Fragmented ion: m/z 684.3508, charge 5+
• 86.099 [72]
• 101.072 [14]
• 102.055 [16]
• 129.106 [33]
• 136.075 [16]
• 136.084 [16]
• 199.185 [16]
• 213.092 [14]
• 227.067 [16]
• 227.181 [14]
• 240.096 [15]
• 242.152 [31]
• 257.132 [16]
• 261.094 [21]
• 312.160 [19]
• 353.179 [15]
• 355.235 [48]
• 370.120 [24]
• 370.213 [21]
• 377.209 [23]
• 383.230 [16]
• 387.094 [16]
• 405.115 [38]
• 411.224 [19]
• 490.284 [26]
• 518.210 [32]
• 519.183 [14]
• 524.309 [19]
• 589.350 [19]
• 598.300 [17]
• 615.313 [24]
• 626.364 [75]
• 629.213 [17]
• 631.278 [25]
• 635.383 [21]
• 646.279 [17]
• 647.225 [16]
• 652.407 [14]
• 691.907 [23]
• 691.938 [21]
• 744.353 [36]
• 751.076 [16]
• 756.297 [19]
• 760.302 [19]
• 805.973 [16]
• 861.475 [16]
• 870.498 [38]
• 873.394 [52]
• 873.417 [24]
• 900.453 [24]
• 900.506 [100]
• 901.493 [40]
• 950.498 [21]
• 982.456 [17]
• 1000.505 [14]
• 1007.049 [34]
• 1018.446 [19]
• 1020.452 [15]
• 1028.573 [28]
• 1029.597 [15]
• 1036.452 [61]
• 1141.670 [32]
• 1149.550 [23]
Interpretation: ILQMEEEYIQQLC(cam)EDIIQLKPDVVITEK, very strong
Mods: carbamidomethylation on C13; Formula: C151H249N35O50S2; Theoretical neutral mass: 3416.7459 Da; Matched intensity: 56%; Bonds covered: 18 of 27; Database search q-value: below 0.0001; From protein: T-complex protein 1 subunit gamma (CCT3, P49368); Location: 267-294; Observed mass: 3416.718 Da; Order not fixed by the main ion series: I1-Q3, M4-E5, D15-I16, P21-V23, T26-K28
Assignments:
m/z 86.10: immonium L/I
m/z 102.06: immonium E
m/z 136.08: immonium Y
m/z 355.24: b3
m/z 377.21: y3
m/z 411.22: internal PDVV
m/z 490.28: y4
m/z 524.31: internal PDVVI
m/z 589.35: y5
m/z 598.30: b5-NH3
m/z 615.31: b5
m/z 626.36: y11-H2O²⁺
m/z 635.38: y11²⁺
m/z 691.91: y12²⁺
m/z 744.35: b6
m/z 805.97: y14²⁺
m/z 861.48: y15-H2O²⁺
m/z 870.50: y15²⁺
m/z 873.39: b7
m/z 900.51: y8
m/z 950.50: y16²⁺
m/z 1007.05: y17²⁺
m/z 1018.45: b8-H2O
m/z 1028.57: y9
m/z 1036.45: b8
m/z 1141.67: y10
m/z 1149.55: b9

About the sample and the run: Sample from Homo sapiens. The enzyme used for digestion was trypsin. Instrument: TripleTOF 5600.